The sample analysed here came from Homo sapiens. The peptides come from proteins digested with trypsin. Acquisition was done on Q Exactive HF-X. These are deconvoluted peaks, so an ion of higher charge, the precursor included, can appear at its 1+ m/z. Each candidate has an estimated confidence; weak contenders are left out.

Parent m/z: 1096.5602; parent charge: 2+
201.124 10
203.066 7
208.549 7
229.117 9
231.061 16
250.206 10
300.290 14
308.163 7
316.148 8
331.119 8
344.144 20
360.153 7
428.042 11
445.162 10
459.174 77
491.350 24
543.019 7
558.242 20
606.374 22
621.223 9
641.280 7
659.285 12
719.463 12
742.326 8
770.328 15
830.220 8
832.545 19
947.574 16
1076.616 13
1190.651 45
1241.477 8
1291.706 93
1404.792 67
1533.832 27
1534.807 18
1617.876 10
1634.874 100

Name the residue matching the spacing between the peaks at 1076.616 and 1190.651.
The observed gap, 114.035, agrees with the residue mass of asparagine (N), 114.043.

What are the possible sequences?
DDLDVTELTNEDLLDQLVK[+4.0251] - 0.99

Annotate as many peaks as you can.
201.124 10 int VT
203.066 7 a2
208.549 7 unknown
229.117 9 int DL
231.061 16 b2
250.206 10 y2
300.290 14 unknown
308.163 7 unknown
316.148 8 a3
331.119 8 unknown
344.144 20 b3
360.153 7 unknown
428.042 11 unknown
445.162 10 unknown
459.174 77 b4
491.350 24 y4
543.019 7 unknown
558.242 20 b5
606.374 22 y5
621.223 9 unknown
641.280 7 b6-H2O
659.285 12 b6
719.463 12 y6
742.326 8 unknown
770.328 15 b7-H2O
830.220 8 unknown
832.545 19 y7
947.574 16 y8
1076.616 13 y9
1190.651 45 y10
1241.477 8 unknown
1291.706 93 y11
1404.792 67 y12
1533.832 27 y13
1534.807 18 unknown
1617.876 10 unknown
1634.874 100 y14

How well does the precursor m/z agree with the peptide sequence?
Calculation gives m/z 1096.5595, hence an error of +0.6 ppm.

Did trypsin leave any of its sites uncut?
Zero missed sites.